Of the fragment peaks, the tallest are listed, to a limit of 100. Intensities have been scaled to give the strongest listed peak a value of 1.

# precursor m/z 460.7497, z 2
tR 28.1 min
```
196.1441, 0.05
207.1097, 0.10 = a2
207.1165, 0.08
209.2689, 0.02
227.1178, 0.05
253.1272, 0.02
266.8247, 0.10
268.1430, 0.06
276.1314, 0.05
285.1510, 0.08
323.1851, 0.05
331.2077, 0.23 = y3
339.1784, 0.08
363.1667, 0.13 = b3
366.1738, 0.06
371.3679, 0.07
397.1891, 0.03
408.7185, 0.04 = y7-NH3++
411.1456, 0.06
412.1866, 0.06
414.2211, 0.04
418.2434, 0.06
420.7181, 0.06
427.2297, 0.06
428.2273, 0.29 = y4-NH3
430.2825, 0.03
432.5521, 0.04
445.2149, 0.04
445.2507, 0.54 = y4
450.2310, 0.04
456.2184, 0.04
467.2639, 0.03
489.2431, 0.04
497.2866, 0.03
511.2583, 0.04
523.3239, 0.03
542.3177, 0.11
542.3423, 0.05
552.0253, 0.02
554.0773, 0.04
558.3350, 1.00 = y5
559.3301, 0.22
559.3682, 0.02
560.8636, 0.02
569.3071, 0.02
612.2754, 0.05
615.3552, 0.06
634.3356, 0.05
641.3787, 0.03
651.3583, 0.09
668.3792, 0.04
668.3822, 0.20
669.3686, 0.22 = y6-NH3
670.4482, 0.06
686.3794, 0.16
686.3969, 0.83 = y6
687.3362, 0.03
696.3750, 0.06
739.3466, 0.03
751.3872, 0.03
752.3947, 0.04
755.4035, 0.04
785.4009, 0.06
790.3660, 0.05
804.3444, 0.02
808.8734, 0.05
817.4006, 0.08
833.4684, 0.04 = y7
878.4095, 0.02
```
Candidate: SFQLNGVR
Chance of being right: 99%
Other candidates: -
PTMs: none
Molecular formula: C40H65N13O12
Calculated monoisotopic mass: 919.4876 Da
Explained intensity: 51%
Cleavages seen: 5 of 7
Source protein: Glycosyltransferase family 99 protein WbsX (CCNA_00669, A0A0H3C4C1)
Residues: 103-110
Protein's organism: Caulobacter vibrioides

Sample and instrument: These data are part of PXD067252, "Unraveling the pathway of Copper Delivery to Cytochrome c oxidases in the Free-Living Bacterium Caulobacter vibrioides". Sample organism: Caulobacter vibrioides NA1000. Conditions of this sample: strain: NA1000; material: whole cells. The protease here was trypsin. The measurements were made on timsTOF Pro.